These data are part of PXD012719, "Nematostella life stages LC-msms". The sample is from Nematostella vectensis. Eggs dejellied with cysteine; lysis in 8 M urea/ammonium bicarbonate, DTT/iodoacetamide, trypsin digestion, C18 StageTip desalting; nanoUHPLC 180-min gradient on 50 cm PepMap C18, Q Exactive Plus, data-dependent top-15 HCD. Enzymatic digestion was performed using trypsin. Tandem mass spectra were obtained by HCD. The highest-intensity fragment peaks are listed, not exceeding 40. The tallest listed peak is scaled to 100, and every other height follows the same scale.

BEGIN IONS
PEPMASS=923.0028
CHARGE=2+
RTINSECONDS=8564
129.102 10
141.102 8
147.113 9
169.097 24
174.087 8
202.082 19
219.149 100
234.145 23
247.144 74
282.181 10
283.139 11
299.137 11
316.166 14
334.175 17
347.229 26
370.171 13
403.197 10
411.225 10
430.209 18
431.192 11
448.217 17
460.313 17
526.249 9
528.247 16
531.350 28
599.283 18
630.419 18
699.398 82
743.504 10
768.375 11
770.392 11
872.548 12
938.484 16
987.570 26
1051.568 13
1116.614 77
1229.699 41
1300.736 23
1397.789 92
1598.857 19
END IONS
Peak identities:
| m/z | ion |
|---|---|
| 147.113 | y1 +K |
| 234.145 | y2 +S |
| 347.229 | y3 +L |
| 460.313 | y4 +L |
| 531.350 | y5 +A |
| 630.419 | y6 +V |
| 743.504 | y7 +I |
| 872.548 | y8 +E |
| 987.570 | y9 +D |
| 1116.614 | y10 +E |
| 1229.699 | y11 +I |
| 1300.736 | y12 +A |
| 1397.789 | y13 +P |
| 699.398 | y13²⁺ |
| 1598.857 | y15 +SN |
| 247.144 | b2 +FV |
| 334.175 | b3 +S |
| 448.217 | b4 +N |
| 129.102 | y1-H2O |
| 316.166 | b3-H2O |
| 430.209 | b4-H2O |
| 431.192 | b4-NH3 |
| 528.247 | b5-NH3 |
| 599.283 | b6-NH3 |
| 219.149 | a2 |
| 141.102 | int(PA-CO) |
| 169.097 | int(PA) |
| 174.087 | int(SN-CO) |
| 202.082 | int(SN) |
| 282.181 | int(PAI) |
| 283.139 | int(NPA) |
| 299.137 | int(SNP) |
| 370.171 | int(SNPA) |
| 411.225 | int(PAIE) |
| 526.249 | int(PAIED) |
Sequences that fit:
#1 FVSNPAIEDEIVALLSK - very strong
Modifications: none
Molecular formula: C84H137N19O27
Calculated monoisotopic mass: 1843.9931 Da
Mass error: -1.1 ppm
Bonds covered: 15 of 16
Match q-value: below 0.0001
From protein: Prosaposin (NEMVEDRAFT_v1g248018, A7SXX5)
Organism: Nematostella vectensis
Precursor neutral mass: 1843.991 Da